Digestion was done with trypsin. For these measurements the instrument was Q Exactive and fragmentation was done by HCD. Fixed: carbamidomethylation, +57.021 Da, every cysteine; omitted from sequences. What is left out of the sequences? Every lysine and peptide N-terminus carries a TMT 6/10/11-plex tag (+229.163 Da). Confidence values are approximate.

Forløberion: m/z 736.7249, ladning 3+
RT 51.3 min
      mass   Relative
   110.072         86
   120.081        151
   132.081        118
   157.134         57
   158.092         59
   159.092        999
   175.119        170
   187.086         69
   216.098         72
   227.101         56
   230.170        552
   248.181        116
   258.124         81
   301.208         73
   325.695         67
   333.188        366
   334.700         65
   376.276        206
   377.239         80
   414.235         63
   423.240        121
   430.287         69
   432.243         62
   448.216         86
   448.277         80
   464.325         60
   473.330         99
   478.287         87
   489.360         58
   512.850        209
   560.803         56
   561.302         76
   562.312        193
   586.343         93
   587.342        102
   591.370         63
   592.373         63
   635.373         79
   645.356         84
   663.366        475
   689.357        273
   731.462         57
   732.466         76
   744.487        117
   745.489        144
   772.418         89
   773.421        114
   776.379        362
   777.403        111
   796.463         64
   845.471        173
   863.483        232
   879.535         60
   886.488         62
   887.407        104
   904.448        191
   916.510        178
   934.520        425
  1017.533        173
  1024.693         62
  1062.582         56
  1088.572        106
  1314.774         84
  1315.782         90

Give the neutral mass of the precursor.
Neutral mass: 2207.153 Da; formula: (m/z − 1.00728) × 3.

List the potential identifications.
{"AFNTISAWALQSGALDASR": "99%"}

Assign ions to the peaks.
175.12 y1, 333.19 y3, 448.22 y4, 561.30 y5, 689.36 y7, 904.45 y9, 1017.53 y10, 1088.57 y11, 301.21 b1, 448.28 b2, 663.37 b4, 863.48 b6, 934.52 b7, 158.09 y1-NH3, 216.10 y4-NH3²⁺, 645.36 b4-H2O, 845.47 b6-H2O, 916.51 b7-H2O, 635.37 a4, 258.12 internal-AW, 120.08 imm(F), 159.09 imm(W), 230.17 tag ion

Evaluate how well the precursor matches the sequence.
Calculation gives m/z 736.7252, hence an error of -0.4 ppm.

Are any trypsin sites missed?
None.

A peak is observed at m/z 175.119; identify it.
m/z 175.119 is due to y1, that is, the last residue (R), charge 1+.

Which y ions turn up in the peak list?
y1, y3, y4, y5, y7, y9, y10 and y11.